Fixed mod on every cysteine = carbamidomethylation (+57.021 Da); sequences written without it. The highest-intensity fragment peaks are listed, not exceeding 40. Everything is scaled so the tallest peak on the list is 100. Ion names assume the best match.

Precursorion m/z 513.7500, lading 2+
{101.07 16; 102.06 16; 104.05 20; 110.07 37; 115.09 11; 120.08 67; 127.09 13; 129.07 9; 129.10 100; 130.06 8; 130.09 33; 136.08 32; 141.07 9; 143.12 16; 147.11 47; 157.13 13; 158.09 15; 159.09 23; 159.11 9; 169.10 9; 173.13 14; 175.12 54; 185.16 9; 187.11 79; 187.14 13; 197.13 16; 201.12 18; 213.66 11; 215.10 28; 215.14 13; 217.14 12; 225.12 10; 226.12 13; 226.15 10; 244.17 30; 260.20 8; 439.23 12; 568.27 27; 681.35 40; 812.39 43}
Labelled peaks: 102.06 (E immonium); 104.05 (M immonium); 136.08 (Y immonium); 158.09 (y1-NH3); 175.12 (y1); 187.11 (a2); 215.10 (b2); 439.23 (y3); 568.27 (y4); 681.35 (y5); 812.39 (y6)
Peptide matches:
1) DVMLETYR (confidence 0.99)
Modified residues: none; Chemical formula: C44H71N11O15S; Calculated monoisotopic mass: 1025.4852 Da; Precursor error: +0.3 ppm; Explained intensity: 38%; Bonds covered: 5 of 7; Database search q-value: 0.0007; Residues the ladder does not order: D1-V2, T6-Y7

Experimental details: Sample: Mus musculus. Recorded for this sample: strain: Fh1-/- clone 1 cell line; material: cells; genotype: Fh1 knockout; time: 48 hours culture; extract: RIME immunoprecipitation, on-bead tryptic digest. Digestion: trypsin. How were the spectra acquired? On Q Exactive HF, using HCD.